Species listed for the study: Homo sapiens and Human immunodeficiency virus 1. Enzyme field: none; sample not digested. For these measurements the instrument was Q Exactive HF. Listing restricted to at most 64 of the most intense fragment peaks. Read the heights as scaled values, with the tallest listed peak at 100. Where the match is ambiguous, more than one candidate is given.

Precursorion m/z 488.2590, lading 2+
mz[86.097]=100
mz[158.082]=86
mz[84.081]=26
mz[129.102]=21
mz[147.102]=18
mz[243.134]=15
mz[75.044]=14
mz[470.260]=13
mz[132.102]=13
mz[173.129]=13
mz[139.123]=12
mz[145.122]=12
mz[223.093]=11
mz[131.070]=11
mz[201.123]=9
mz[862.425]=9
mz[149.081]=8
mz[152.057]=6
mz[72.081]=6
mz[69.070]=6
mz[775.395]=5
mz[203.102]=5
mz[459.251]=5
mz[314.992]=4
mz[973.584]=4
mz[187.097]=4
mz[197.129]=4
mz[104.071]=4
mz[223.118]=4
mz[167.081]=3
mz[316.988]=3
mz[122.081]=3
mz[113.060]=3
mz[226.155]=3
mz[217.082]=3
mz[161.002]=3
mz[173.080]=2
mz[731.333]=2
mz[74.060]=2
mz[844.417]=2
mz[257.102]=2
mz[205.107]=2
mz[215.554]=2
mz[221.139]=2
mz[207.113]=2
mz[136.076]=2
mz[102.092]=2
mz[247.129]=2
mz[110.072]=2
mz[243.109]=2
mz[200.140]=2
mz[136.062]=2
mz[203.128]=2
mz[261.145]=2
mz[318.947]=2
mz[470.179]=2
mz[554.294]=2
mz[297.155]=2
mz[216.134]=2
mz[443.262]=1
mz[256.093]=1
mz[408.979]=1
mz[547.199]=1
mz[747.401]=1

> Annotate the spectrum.
84.081  immonium K-17
86.097  immonium L/I
132.102  y1
173.129  a2
201.123  b2
243.134  y2-18
261.145  y2
443.262  b4
554.294  b5-17
775.395  y7
844.417  b8
862.425  y8

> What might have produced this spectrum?
#1 ISKNQGSEL (prob. 99%)

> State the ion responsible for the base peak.
m/z 86.097: immonium L/I, the immonium ion of leucine or isoleucine.

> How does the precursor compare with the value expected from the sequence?
Computed m/z 488.2589, giving +0.2 ppm error.

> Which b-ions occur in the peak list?
b2, b4 and b8.